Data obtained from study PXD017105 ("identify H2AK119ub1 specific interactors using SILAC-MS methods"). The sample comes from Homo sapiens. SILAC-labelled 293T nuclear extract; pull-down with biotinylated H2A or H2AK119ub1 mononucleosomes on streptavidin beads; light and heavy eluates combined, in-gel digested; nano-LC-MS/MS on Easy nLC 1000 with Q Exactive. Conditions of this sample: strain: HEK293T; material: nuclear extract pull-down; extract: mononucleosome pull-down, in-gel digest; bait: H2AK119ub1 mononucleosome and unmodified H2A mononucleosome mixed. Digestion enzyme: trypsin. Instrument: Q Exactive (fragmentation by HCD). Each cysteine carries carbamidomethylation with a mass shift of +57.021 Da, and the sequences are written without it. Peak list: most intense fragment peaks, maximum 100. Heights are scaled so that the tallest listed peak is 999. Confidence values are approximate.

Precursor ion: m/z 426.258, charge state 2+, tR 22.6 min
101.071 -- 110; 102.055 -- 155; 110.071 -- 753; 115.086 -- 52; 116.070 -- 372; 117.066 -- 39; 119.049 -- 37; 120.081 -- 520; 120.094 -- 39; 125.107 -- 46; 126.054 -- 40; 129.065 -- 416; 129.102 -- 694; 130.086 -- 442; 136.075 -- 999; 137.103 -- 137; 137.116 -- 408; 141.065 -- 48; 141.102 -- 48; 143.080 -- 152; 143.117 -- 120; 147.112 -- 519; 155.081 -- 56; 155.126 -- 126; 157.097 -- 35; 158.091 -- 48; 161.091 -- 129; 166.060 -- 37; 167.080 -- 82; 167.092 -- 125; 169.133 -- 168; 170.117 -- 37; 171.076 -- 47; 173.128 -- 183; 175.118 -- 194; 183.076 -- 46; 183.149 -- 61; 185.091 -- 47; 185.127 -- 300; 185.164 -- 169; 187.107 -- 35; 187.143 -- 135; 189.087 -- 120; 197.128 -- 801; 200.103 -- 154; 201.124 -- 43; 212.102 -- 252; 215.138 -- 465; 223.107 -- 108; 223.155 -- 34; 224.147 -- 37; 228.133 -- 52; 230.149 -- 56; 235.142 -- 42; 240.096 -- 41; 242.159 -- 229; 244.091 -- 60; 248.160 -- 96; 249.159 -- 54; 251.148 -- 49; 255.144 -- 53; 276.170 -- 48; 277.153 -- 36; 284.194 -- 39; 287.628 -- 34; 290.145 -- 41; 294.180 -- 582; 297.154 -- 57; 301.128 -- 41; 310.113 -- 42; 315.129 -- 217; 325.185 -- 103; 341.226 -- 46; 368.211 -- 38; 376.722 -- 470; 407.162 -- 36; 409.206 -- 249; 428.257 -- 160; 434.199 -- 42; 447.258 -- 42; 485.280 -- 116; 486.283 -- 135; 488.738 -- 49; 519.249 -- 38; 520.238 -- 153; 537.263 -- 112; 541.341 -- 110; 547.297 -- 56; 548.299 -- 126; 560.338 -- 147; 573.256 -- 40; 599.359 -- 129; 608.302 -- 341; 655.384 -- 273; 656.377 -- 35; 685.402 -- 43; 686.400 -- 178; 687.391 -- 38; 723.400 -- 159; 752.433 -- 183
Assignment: VPNLSVSK[+8.0142] 99%
Modified residues: a heavy SILAC label on K8
Elemental formula: C31[13C]6H66N8[15N]2O12
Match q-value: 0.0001
Precursor neutral mass: 850.501 Da
Peak identities: y1 155.126; y2 242.159; y3 341.226; y4 428.257; y5 541.341; y6 655.384; y7 752.433; y7++ 376.722; b2 197.128; y1-H2O 137.116; y2-H2O 224.147; y7-NH3++ 368.211; a2 169.133